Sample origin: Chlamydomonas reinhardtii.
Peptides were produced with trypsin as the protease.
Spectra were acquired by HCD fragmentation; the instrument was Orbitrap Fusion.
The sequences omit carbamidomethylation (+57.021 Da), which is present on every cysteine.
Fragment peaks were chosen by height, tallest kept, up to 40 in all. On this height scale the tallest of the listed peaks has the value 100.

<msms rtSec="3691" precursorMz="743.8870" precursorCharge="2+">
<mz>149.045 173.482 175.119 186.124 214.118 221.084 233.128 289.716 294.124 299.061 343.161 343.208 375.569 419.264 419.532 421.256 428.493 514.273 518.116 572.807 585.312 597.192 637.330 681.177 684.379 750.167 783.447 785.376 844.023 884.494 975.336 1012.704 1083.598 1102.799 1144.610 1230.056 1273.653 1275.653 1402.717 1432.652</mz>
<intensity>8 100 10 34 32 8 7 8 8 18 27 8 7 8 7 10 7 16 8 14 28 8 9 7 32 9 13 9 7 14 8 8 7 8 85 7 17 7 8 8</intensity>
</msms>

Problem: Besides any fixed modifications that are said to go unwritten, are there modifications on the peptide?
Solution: Negative.

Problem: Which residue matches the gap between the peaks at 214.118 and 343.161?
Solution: The distance between the peaks is 129.043, which fits the residue mass of glutamate (E), 129.043.

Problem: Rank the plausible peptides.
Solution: {"NVEPYTVVAGNPAR": "near certain, 99%"}

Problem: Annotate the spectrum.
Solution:
| m/z | ion |
|---|---|
| 175.119 | y1 |
| 186.124 | a2 |
| 214.118 | b2 |
| 343.161 | b3 |
| 343.208 | y3 |
| 514.273 | y5 |
| 572.807 | y11++ |
| 585.312 | y6 |
| 637.330 | y12++ |
| 684.379 | y7 |
| 783.447 | y8 |
| 785.376 | b7-H2O |
| 884.494 | y9 |
| 1144.610 | y11 |
| 1273.653 | y12 |

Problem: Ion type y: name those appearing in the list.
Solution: y1, y3, y5, y6, y7, y8, y9, y11 and y12.

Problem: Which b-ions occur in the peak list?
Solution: b2 and b3.